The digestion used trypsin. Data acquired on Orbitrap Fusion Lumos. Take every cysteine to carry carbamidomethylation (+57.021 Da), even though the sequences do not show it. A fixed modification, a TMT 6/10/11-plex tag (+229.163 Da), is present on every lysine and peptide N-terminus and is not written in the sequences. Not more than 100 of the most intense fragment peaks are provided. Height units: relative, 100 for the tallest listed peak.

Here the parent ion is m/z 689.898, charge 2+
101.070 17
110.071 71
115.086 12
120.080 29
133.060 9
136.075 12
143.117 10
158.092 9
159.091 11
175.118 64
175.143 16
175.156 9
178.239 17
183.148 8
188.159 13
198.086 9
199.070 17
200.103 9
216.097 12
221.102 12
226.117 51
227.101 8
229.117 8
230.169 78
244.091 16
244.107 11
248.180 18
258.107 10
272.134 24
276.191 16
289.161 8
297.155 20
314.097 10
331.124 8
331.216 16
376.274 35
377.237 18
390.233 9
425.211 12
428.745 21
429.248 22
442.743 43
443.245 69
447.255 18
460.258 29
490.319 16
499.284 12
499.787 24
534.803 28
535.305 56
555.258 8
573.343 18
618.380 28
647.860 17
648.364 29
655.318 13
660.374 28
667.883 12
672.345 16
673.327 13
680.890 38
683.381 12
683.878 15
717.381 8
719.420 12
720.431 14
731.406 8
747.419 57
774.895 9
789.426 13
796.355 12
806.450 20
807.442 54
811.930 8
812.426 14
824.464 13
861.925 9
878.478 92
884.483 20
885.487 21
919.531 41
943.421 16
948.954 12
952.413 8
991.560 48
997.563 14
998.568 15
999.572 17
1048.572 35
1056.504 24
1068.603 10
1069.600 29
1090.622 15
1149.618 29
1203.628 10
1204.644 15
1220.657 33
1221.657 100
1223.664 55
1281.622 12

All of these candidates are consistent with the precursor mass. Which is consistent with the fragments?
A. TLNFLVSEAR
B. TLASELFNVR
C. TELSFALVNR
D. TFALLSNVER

TELSFALVNR, listed as C.

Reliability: confident
Peak annotations: imm(F) 120.080, y1-NH3 158.092, y1 175.118, tag ion 230.169, y2-NH3 272.134, y2 289.161, b1 331.216, b2 460.258, b3 573.343, b4 660.374, prec-H2O^2 680.890, y6 719.420, b5-H2O 789.426, y7 806.450, b5 807.442, b6 878.478, y8 919.531, b7 991.560, y9 1048.572, b8 1090.622